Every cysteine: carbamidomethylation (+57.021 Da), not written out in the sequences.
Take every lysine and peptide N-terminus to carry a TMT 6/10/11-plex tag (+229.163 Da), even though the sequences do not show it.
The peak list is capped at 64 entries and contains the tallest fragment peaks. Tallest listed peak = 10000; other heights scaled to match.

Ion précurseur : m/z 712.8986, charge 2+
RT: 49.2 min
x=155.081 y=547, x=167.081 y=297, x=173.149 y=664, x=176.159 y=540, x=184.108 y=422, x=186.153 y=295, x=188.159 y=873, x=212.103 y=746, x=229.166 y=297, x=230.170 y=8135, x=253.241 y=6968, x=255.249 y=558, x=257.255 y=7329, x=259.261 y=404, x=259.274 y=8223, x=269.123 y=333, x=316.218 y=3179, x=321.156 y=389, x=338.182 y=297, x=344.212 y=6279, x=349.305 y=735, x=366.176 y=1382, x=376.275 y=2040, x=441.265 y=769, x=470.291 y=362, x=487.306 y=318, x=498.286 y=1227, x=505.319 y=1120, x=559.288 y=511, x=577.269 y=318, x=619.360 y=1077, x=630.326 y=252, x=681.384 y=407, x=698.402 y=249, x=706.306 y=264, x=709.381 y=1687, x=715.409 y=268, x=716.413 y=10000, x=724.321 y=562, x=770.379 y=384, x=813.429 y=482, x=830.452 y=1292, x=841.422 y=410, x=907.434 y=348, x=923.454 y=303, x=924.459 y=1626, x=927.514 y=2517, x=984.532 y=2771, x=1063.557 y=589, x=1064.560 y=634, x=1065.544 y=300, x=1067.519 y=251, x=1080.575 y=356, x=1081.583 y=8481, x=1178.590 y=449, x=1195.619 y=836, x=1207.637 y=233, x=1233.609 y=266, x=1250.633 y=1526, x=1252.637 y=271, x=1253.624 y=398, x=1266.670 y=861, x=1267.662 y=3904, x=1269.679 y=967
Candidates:
1. NPGPNPNEK, probability 0.99
Formula: C56[13C]8H103N15[15N]2O19
Calculated monoisotopic mass: 1423.7825 Da
Explained intensity: 56%
From protein: Far upstream element-binding protein (MGAL_10B027877, A0A8B6FWW3)
Residues: 460-468
Protein's organism: Mytilus galloprovincialis
Neutral mass: 1423.783 Da
Order not shown by the fragments: none
Fragment assignments:
y4 716.41
y8 1081.58
cleaved tag 230.17
b1 344.21
a1 316.22
y7 984.53
y6 927.51
y1 376.28
b5 709.38
int PGPN 366.18
y5 830.45
b3 498.29
y2 505.32
y3 619.36
b2 441.27
int PN 212.10
y8-17 1064.56
int PG 155.08
y5-17 813.43
int PN-28 184.11
a5 681.38
a3 470.29
int GPN 269.12
y2-18 487.31
int PGPNPN 577.27
y4-18 698.40

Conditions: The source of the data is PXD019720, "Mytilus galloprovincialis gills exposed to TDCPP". The specimen is from Mytilus galloprovincialis. Experimental condition: run type: fraction series; material: gills; mixed conditions: control, solvent control (acetone) and TDCPP 10 µg/L at 7 and 28 days; extract: high pH reversed-phase peptide fraction; fraction: fraction 4. Enzymatic digestion was performed using trypsin. Data acquired on LTQ Orbitrap Elite.